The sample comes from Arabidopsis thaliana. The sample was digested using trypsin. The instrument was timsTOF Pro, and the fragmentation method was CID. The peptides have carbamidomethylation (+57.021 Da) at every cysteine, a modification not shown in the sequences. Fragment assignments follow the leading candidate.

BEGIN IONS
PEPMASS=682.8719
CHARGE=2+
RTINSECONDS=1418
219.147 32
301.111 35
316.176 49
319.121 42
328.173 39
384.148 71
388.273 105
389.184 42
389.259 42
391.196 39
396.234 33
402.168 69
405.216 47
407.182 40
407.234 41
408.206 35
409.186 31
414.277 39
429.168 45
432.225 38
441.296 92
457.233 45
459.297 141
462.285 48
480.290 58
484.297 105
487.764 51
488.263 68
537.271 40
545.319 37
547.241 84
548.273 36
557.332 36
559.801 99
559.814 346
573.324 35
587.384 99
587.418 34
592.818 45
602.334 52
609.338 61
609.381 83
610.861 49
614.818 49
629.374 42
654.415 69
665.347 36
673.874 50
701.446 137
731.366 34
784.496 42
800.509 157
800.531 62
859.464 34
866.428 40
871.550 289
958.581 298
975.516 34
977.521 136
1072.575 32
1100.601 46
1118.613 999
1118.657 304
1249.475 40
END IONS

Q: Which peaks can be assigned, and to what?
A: 459.297 (y5), 587.384 (y6 +K), 701.446 (y7 +N), 800.509 (y8 +V), 871.550 (y9 +A), 958.581 (y10 +S), 1118.613 (y11 +C), 559.801 (y11²⁺), 609.338 (y12²⁺ +V), 407.182 (b3 +FVC), 1100.601 (y11-H2O), 547.241 (b5-H2O), 219.147 (a2), 673.874 (parent-H2O²⁺)

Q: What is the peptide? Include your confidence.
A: FVCSAVNKAGLAK
ID confidence: 0.99

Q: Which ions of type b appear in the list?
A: b3.

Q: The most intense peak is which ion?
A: The annotation at m/z 1118.613 is y11, which stands for the last 11 residues (CSAVNKAGLAK), charge 1+.

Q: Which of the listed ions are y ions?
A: y5, y6, y7, y8, y9, y10, y11 and y12.